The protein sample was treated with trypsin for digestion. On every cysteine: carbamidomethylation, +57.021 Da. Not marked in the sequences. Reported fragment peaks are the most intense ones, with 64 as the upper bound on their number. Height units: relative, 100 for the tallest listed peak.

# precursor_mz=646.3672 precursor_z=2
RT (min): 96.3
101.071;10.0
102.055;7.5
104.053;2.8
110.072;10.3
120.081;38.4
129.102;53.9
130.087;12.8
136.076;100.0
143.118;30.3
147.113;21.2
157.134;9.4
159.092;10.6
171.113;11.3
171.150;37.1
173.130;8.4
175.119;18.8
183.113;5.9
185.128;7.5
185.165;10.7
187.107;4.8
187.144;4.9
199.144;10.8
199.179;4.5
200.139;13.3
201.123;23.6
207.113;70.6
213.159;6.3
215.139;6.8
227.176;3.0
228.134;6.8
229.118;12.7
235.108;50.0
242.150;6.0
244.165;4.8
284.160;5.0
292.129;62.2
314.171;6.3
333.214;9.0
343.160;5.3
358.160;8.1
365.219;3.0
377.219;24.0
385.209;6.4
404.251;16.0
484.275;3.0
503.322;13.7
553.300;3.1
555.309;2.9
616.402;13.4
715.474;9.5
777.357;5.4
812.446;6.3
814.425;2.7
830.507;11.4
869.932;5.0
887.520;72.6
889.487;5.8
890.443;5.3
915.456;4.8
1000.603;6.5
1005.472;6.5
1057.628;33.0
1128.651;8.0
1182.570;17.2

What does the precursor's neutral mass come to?
The m/z less the proton mass (1.00728), all multiplied by 2, is 1290.720 Da.

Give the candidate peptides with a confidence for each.
YAGIGDVIVASVK, probability 0.99

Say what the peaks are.
129.102 is y1-H2O, 130.087 is y1-NH3, 136.076 is Imm-Y, 143.118 is internal GI-CO, 147.113 is y1, 171.113 is internal GI, 185.165 is internal VI-CO, 187.107 is internal SV, 207.113 is a2, 213.159 is internal VI, 228.134 is internal GIG, 235.108 is b2, 242.150 is internal AGI, 292.129 is b3, 333.214 is y3, 343.160 is internal GIGD, 385.209 is internal IGDV, 404.251 is y4, 503.322 is y5, 616.402 is y6, 715.474 is y7, 887.520 is y9, 1000.603 is y10, 1057.628 is y11